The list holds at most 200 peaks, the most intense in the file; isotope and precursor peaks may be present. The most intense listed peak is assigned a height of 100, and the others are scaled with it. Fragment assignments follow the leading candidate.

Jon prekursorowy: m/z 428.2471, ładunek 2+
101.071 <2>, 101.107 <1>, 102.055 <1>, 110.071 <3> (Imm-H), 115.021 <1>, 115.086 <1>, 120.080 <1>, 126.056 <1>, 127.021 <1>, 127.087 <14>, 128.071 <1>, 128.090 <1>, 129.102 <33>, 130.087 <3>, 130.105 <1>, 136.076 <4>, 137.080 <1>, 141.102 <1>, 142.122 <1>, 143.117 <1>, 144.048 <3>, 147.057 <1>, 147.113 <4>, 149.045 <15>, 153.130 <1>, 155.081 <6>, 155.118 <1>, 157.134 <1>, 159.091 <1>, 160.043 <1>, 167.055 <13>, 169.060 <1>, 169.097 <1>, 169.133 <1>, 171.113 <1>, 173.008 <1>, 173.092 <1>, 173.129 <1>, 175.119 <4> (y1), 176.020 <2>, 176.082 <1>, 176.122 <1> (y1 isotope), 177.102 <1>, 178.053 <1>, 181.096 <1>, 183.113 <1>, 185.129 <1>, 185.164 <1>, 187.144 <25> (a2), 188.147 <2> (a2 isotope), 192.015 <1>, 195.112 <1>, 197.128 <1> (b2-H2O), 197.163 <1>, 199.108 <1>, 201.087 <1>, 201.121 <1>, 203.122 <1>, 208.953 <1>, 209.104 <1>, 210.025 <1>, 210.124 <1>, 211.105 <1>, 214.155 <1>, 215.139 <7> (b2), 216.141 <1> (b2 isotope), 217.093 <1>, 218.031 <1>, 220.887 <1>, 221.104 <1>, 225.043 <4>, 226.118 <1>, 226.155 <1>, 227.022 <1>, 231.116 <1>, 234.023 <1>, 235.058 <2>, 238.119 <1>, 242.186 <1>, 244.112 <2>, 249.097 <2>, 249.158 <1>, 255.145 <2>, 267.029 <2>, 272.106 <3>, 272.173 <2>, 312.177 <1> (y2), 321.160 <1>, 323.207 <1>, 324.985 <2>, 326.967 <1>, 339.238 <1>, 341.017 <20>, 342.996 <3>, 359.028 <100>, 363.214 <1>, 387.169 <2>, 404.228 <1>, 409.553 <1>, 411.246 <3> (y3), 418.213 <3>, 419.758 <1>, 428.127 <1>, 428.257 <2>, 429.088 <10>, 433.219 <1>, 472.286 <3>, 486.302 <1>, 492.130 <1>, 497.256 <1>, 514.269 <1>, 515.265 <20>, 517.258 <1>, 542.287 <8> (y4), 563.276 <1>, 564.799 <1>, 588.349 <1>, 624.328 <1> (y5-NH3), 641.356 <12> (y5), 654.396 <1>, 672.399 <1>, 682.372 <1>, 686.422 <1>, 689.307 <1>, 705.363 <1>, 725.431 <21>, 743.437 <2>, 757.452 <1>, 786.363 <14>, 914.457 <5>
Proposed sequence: TLVMVHR (99%)
Chemical formula: C37H66N12O9S; Calculated monoisotopic mass: 854.4796 Da; Mass error: +0.0 ppm; Share of listed intensity explained: 15%; Backbone bonds with an ion: 5 of 6; Order not fixed by the main ion series: T1-L2

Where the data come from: Enzyme: trypsin. Spectra from Orbitrap Fusion. Fragment m/z values are singly charged equivalents where a charge could be assigned, and as recorded otherwise.